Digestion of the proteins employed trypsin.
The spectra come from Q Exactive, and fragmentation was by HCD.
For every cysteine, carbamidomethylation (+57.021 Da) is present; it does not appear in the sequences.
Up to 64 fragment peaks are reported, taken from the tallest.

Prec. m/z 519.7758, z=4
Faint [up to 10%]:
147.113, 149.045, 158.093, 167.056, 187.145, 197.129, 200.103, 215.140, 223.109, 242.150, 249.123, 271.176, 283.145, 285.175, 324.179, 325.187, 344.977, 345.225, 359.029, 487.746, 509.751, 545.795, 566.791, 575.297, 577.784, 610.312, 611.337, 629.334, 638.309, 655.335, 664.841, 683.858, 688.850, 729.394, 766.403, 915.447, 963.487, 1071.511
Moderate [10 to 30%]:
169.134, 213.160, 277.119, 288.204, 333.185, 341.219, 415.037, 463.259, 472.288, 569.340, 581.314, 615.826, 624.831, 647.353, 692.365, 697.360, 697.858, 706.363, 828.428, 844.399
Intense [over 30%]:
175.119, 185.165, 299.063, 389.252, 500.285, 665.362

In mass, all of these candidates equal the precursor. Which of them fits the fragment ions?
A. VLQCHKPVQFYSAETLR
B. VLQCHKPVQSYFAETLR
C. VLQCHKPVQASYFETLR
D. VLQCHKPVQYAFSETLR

Best fit: C

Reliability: near certain
Annotation: 158.093 (y1-NH3), 169.134 (internal PV-CO), 175.119 (y1), 185.165 (a2), 187.145 (internal TL-CO), 197.129 (internal PV), 200.103 (internal QA), 213.160 (b2), 215.140 (internal TL), 242.150 (internal LQ), 249.123 (internal FE-CO), 271.176 (y2-NH3), 277.119 (internal FE), 288.204 (y2), 324.179 (y5-H2O 2+), 325.187 (internal PVQ), 333.185 (y5 2+), 341.219 (b3), 389.252 (y3), 500.285 (y4-H2O), 545.795 (b9 2+), 581.314 (b10 2+), 610.312 (a5), 615.826 (b11-H2O 2+), 624.831 (b11 2+), 638.309 (b5), 647.353 (y5-H2O), 665.362 (y5), 697.360 (b12-H2O 2+), 697.858 (b12-H2O 2+ isotope), 706.363 (b12 2+), 766.403 (b6), 828.428 (y6)